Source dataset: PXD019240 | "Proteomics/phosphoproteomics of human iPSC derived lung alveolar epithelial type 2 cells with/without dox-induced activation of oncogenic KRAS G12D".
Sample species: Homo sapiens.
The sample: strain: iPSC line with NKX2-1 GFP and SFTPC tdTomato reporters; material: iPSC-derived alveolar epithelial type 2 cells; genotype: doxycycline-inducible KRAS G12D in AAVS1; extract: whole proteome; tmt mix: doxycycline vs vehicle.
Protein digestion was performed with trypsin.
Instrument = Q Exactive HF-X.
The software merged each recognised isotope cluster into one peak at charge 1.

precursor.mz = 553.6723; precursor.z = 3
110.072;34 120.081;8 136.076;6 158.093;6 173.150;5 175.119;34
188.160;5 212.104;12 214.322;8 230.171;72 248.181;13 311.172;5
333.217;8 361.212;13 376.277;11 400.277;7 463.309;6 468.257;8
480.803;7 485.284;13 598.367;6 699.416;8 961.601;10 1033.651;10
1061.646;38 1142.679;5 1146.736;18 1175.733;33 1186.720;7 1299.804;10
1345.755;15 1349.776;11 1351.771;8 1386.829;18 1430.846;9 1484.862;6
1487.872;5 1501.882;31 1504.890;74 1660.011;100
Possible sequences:
#1 [+229.1629]-MIK[+229.1629]ETLPNVR, 99%
Molecular formula: C68[13C]8H133N17[15N]2O19S; Error: -0.3 ppm; Bonds covered: 5 of 9; Species: Homo sapiens
Fragment assignments: 158.093 y1-NH3 | 175.119 y1 | 230.171 cleaved tag | 311.172 internal PNV | 333.217 a1 | 361.212 b1 | 468.257 y4-NH3 | 480.803 b4^2 | 485.284 y4 | 598.367 y5 | 699.416 y6 | 1033.651 a5 | 1061.646 b5